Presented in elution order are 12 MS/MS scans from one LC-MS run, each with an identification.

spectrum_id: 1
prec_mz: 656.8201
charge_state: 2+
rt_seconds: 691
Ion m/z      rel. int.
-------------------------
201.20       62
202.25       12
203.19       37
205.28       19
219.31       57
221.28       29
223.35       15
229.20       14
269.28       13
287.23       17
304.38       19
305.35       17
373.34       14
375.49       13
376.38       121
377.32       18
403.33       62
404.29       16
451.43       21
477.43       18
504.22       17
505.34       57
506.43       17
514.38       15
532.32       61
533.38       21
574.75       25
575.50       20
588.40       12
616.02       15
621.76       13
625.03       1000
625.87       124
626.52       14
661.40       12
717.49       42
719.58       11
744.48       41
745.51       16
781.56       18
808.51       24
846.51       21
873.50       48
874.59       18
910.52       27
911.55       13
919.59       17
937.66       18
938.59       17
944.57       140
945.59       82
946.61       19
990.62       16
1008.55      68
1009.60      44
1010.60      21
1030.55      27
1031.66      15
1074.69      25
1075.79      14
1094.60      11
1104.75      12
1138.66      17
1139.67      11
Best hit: [+304.2054]-AEM[+15.9949]EEVER
Assignment confidence: 90%
Next best: none close
Explained peaks: b1 at 376.38, b1 iso1 at 377.32, y3 at 403.33, y3 iso1 at 404.29, b2 at 505.34, b2 iso1 at 506.43, y4 at 532.32, y4 iso1 at 533.38, y6 at 808.51, b5 at 910.52, b5 iso1 at 911.55, b6 at 1009.60, b6 iso1 at 1010.60

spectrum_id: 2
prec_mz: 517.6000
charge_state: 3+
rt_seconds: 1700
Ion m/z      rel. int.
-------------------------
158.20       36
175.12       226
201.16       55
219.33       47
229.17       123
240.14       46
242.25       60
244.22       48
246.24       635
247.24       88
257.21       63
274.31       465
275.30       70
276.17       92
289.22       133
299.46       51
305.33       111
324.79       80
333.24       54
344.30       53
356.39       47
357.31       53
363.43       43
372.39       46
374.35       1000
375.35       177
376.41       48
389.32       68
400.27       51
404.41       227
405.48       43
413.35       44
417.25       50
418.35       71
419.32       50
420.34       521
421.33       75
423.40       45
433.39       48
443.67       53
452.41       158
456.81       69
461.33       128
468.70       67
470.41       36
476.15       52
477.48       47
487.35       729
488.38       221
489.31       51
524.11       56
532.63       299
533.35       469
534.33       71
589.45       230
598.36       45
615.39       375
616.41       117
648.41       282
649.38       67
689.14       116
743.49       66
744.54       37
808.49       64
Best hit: [+304.2054]-DLDC[+57.0215]QQLQAR
Assignment confidence: 99%
Next best: none close
Explained peaks: y1 at 175.12, y2-NH3 at 229.17, y2 at 246.24, y6++ at 372.39, y3 at 374.35, y3 iso1 at 375.35, b1 at 420.34, b1 iso1 at 421.33, y7++ at 452.41, y4 at 487.35, y4 iso1 at 488.38, b6++ at 532.63, b2 at 533.35, b2 iso1 at 534.33, b7++ at 589.45, y5 at 615.39, y5 iso1 at 616.41, b3 at 648.41, b3 iso1 at 649.38, b9++ at 689.14, y6 at 743.49, y6 iso1 at 744.54, b4 at 808.49

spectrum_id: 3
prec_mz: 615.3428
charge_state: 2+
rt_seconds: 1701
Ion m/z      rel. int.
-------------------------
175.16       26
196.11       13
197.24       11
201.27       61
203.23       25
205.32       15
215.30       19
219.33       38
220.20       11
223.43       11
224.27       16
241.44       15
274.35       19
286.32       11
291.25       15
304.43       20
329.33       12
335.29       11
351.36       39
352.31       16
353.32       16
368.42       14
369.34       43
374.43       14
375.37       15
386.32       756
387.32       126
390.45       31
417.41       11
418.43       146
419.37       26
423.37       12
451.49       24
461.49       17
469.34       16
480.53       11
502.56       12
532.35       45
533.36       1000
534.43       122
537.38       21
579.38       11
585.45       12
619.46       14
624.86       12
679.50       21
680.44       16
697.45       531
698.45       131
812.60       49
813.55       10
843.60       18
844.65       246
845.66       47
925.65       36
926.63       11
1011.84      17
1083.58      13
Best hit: [+304.2054]-LDPVDGPGR
Assignment confidence: 95%
Next best: none close
Explained peaks: y1 at 175.16, y4-NH3 at 369.34, y4 at 386.32, y4 iso1 at 387.32, a1 at 390.45, b1 at 418.43, b1 iso1 at 419.37, b2 at 533.36, b2 iso1 at 534.43, y7-H2O at 679.50, y7 at 697.45, y7 iso1 at 698.45, y8 at 812.60, y8 iso1 at 813.55, b5 at 844.65, b5 iso1 at 845.66

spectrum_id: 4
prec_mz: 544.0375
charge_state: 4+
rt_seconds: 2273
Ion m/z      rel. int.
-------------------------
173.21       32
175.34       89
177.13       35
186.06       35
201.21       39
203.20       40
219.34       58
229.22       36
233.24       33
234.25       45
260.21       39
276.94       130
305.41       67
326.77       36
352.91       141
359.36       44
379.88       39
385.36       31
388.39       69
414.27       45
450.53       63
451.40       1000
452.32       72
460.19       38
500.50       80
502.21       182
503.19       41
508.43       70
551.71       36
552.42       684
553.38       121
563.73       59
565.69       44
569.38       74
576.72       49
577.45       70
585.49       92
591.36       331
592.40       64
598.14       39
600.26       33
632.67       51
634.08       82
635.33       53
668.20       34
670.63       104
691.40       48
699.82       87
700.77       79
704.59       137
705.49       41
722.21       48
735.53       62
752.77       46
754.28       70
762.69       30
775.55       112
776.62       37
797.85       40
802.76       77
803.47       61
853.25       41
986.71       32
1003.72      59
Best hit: [+304.2054]-DGNLANNPYSGDVTK[+304.2054]
Assignment confidence: 90%
Next best: none close
Explained peaks: y2++ at 276.94, b4++ at 352.91, y1 at 451.40, y1 iso1 at 452.32, b7++ at 502.21, y2 at 552.42, y2 iso1 at 553.38, b3 at 591.36, b3 iso1 at 592.40, y9-H2O++ at 634.08, y10++ at 699.82, b11++ or b4 at 704.59, y11++ at 735.53, b5 at 775.55, b5 iso1 at 776.62, b7 at 1003.72

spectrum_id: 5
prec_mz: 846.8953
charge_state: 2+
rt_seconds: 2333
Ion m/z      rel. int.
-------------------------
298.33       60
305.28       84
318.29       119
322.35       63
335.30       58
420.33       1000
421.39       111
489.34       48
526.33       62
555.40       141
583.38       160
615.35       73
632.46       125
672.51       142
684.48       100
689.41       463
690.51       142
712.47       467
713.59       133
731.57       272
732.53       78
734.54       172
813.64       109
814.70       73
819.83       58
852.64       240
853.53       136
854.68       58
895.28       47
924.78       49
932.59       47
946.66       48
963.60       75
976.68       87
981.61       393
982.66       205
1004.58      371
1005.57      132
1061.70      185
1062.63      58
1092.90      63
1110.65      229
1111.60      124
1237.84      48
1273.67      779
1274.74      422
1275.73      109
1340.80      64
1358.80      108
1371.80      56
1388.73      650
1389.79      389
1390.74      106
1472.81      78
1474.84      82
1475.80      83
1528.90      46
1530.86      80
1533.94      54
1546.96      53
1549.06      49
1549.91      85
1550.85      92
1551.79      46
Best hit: [+304.2054]-DYEEYGPSIC[+57.0215]R
Assignment confidence: 99%
Next best: none close
Explained peaks: y2-NH3 at 318.29, y2 at 335.30, b1 at 420.33, b1 iso1 at 421.39, a2 at 555.40, b2 at 583.38, y5-NH3 at 615.35, y5 at 632.46, y6-NH3 at 672.51, a3 at 684.48, y6 at 689.41, y6 iso1 at 690.51, b3 at 712.47, b3 iso1 at 713.59, a4 at 813.64, y7 at 852.64, y7 iso1 at 853.53, y8-H2O at 963.60, y8 at 981.61, y8 iso1 at 982.66, b5 at 1004.58, b5 iso1 at 1005.57, b6 at 1061.70, b6 iso1 at 1062.63, y9 at 1110.65, y9 iso1 at 1111.60, y10 at 1273.67, y10 iso1 at 1274.74, b9-H2O at 1340.80, b9 at 1358.80

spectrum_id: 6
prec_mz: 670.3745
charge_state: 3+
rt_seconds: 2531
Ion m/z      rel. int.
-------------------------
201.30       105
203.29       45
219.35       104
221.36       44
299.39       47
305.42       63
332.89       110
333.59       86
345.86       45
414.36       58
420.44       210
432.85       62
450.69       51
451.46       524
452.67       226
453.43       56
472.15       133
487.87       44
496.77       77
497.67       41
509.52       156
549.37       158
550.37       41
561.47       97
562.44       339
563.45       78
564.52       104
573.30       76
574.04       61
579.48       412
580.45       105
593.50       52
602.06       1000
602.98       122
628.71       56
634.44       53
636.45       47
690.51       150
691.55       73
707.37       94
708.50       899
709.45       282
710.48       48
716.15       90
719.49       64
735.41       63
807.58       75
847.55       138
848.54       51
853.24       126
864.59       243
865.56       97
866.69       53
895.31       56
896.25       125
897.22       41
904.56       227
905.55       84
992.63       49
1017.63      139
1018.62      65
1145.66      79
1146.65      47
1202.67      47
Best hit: [+304.2054]-DELGQGLQGVEQK[+304.2054]
Assignment confidence: 99%
Next best: none close
Explained peaks: b1 at 420.44, y5++ at 432.85, y1 at 451.46, y6-H2O++ at 487.87, b7++ at 509.52, b2 at 549.37, b2 iso1 at 550.37, y2-H2O at 561.47, y2-NH3 at 562.44, y2-NH3 iso1 at 563.45, b8-H2O++ at 564.52, y2 at 579.48, y2 iso1 at 580.45, b9++ at 602.06, a3 at 634.44, y3-H2O at 690.51, y3-H2O iso1 at 691.55, y3 at 708.50, y3 iso1 at 709.45, b11++ at 716.15, b4 at 719.49, y4 at 807.58, b5 at 847.55, b5 iso1 at 848.54, y5 at 864.59, y5 iso1 at 865.56, b6 at 904.56, b6 iso1 at 905.55, y6 at 992.63, b7 at 1017.63, b7 iso1 at 1018.62, b8 at 1145.66, b8 iso1 at 1146.65, b9 at 1202.67

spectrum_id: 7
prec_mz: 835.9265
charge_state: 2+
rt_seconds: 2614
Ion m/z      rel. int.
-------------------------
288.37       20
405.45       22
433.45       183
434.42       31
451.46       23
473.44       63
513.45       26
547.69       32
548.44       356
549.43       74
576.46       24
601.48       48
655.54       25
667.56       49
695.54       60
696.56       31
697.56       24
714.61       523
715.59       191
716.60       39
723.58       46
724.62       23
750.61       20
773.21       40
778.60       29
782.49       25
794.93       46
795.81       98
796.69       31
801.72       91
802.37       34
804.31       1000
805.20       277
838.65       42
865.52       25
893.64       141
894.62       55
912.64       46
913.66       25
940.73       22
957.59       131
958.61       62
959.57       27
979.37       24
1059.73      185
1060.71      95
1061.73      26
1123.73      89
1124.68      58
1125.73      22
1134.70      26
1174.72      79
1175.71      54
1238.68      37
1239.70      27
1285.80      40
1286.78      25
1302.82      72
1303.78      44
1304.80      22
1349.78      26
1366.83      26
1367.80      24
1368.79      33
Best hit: [+304.2054]-QDFM[+15.9949]DLQGQLR
Assignment confidence: 99%
Next best: none close
Explained peaks: y2 at 288.37, a1 at 405.45, b1 at 433.45, b1 iso1 at 434.42, y4 at 473.44, b2 at 548.44, b2 iso1 at 549.43, y5 at 601.48, a3 at 667.56, b3 at 695.54, y6 at 714.61, y6 iso1 at 715.59, b5 at 957.59, y9 at 1123.73, y9 iso1 at 1124.68, b9-NH3 at 1366.83, b9-NH3 iso1 at 1367.80

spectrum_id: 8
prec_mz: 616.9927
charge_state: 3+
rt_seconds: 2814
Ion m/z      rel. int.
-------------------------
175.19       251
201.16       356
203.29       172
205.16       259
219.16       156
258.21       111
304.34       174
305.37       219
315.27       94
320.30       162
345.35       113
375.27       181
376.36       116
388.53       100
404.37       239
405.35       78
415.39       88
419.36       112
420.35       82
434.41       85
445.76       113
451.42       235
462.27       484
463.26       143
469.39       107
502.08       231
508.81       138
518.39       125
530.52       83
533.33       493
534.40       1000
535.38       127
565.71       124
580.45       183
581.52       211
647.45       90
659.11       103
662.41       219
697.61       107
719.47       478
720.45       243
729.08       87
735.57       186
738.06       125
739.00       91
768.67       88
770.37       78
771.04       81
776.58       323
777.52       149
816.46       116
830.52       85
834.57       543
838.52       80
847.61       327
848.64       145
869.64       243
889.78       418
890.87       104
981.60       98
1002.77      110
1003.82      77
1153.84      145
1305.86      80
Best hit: [+304.2054]-AAAEELLQGEASAER
Assignment confidence: 99%
Next best: none close
Explained peaks: y1 at 175.19, y2 at 304.34, y3 at 375.27, a2 at 419.36, y4 at 462.27, y4 iso1 at 463.26, b7++ at 502.08, b3 at 518.39, y5 at 533.33, b4 at 647.45, b10++ at 659.11, y6 at 662.41, y7 at 719.47, y7 iso1 at 720.45, b5 at 776.58, b5 iso1 at 777.52, y8 at 847.61, y8 iso1 at 848.64, b6 at 889.78, b6 iso1 at 890.87, b7 at 1002.77, b7 iso1 at 1003.82

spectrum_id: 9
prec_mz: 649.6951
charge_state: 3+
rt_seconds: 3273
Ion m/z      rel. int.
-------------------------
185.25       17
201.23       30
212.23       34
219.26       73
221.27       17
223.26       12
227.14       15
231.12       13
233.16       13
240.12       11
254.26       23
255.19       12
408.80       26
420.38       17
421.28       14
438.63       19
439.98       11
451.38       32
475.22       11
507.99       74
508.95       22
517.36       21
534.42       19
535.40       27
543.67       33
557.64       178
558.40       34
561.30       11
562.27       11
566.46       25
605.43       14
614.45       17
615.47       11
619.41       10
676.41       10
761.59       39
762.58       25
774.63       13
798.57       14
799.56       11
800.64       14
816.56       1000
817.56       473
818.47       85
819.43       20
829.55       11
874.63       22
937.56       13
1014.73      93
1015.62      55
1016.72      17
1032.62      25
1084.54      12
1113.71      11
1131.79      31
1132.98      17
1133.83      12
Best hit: [+304.2054]-DLDLLASVPSPSSVSR
Assignment confidence: 90%
Next best: none close
Explained peaks: y8++ at 408.80, y5-H2O at 517.36, y5 at 535.40, b8-H2O++ at 557.64, b8++ at 566.46, b4 at 761.59, b4 iso1 at 762.58, y8 at 816.56, y8 iso1 at 817.56, b5 at 874.63, b7-H2O at 1014.73, b7-H2O iso1 at 1015.62, b7 at 1032.62, b8 at 1131.79, b8 iso1 at 1132.98

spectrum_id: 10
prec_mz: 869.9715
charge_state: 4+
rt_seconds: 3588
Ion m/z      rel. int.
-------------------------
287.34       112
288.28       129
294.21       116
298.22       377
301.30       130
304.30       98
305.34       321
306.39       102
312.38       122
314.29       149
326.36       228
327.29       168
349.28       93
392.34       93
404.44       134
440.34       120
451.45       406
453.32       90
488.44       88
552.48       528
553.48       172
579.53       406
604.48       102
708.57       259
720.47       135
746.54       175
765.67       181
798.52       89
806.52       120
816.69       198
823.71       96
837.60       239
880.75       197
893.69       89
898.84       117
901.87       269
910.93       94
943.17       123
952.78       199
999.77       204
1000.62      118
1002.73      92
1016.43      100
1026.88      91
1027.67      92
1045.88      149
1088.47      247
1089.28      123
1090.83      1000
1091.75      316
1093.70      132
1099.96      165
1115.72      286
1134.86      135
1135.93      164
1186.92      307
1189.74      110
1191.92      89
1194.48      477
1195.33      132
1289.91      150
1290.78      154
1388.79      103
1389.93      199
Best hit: [+304.2054]-YNTDAM[+15.9949]TTAVALNNVQFLVPIDGGVTK[+304.2054]
Assignment confidence: 99%
Next best: none close
Explained peaks: y3++ at 326.36, a1 at 440.34, y1 at 451.45, y2 at 552.48, y2 iso1 at 553.48, y4 at 708.57, y5 at 765.67, b4 at 798.52, y6 at 880.75, b17++ at 1088.47, y8 at 1090.83, y8 iso1 at 1091.75, b18-H2O++ at 1135.93, y9 at 1189.74, b19++ at 1194.48, b10 at 1388.79

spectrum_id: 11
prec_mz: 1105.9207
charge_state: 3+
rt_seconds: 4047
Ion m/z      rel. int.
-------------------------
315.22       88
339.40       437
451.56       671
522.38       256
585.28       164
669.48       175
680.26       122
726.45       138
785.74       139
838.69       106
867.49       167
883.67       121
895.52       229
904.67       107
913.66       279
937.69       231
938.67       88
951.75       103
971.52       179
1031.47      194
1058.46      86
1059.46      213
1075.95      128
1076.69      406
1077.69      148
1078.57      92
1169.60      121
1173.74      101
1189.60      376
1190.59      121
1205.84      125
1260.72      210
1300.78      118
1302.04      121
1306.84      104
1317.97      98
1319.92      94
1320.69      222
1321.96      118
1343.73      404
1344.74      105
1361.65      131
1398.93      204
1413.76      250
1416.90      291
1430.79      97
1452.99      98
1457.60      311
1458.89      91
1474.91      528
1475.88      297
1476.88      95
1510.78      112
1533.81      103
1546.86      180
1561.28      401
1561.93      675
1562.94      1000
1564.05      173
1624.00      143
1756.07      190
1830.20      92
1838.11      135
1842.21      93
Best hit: [+304.2054]-IIQDYYC[+57.0215]TLSPLQVQLYEDFAK[+304.2054]
Assignment confidence: 99%
Next best: none close
Explained peaks: y1 at 451.56, y2 at 522.38, y3 at 669.48, y5-H2O at 895.52, y5 at 913.66, b5 at 937.69, b5 iso1 at 938.67, y6 at 1076.69, y6 iso1 at 1077.69, b7 at 1260.72, y8-NH3 at 1300.78, y8 at 1317.97, b8-H2O at 1343.73, b8 at 1361.65, y9-H2O at 1398.93, y9 at 1416.90, b9 at 1474.91, b9 iso1 at 1475.88, b10 at 1561.93, y13 at 1842.21

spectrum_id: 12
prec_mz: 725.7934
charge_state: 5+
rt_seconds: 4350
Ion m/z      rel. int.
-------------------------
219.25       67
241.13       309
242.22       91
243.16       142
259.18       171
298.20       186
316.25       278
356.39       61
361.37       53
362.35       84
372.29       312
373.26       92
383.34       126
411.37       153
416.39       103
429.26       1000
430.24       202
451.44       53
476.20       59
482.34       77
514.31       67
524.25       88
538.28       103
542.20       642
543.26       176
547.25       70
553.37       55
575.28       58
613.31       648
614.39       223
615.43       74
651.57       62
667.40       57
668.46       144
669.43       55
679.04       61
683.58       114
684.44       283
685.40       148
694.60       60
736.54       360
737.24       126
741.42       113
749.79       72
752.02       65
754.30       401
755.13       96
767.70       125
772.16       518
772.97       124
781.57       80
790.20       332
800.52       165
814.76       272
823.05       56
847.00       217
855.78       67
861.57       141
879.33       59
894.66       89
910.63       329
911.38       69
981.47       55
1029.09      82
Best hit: [+42.0106]-AEEGIAAGGVM[+15.9949]DVNTALQEVLK[+304.2054]TALIHDGLAR
Assignment confidence: 90%
Next best: none close
Explained peaks: b2 at 243.16, b3 at 372.29, b3 iso1 at 373.26, y4 at 416.39, b4 at 429.26, b4 iso1 at 430.24, b5-H2O at 524.25, b5 at 542.20, b5 iso1 at 543.26, b6 at 613.31, b6 iso1 at 614.39, y6 at 668.46, y6 iso1 at 669.43, b7 at 684.44, b7 iso1 at 685.40, b8 at 741.42, y7 at 781.57, y19+++ at 790.20, y21+++ at 861.57, y8 at 894.66, y22+++ at 910.63

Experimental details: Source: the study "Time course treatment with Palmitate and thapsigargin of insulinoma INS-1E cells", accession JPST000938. Species of origin: Rattus rattus. Digestion of the proteins employed trypsin. MS/MS on LTQ Orbitrap Velos, fragmentation by CID. The fragment scans are low resolution (about ±0.5 m/z).